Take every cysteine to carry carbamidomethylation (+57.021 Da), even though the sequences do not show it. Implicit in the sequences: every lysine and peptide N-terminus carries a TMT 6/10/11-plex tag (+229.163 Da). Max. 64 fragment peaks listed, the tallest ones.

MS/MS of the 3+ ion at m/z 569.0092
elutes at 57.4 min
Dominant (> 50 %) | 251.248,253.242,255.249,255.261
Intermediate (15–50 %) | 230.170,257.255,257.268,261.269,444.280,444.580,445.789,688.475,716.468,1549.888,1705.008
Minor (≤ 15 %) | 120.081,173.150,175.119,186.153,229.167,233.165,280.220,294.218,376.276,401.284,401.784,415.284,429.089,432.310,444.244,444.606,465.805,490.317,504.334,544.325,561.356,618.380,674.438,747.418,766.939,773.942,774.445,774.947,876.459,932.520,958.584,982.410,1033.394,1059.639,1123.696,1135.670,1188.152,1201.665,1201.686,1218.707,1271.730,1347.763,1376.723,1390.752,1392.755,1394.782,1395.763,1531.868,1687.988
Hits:
1. KEIEENQK: 0.90
Calculated monoisotopic mass: 1704.0026 Da; Share of listed intensity explained: 22%; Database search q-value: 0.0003; Observed mass: 1704.006 Da; Order taken from the database: none
Identified fragments:
mz,ion
230.170,whole tag
1705.008,precursor
716.468,b(2)
688.475,a(2)
1201.686,b(6)
958.584,b(4)
376.276,y(1)
618.380,y(3)
544.325,b(5)^2+
876.459,y(5)
504.334,y(2)
747.418,y(4)
415.284,b(3)^2+
294.218,b(1)^2+

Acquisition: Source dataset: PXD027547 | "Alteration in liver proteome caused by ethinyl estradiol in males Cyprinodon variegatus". The material is from Cyprinodon variegatus. Conditions of this sample: run type: fraction series; material: liver; sex: male; TMT mix: 5 ethinyl estradiol 100 ng/L pools and 5 solvent control (DMSO) pools; time: 7 days exposure. Proteins were proteolysed with trypsin. The mass spectrometer was LTQ Orbitrap Elite.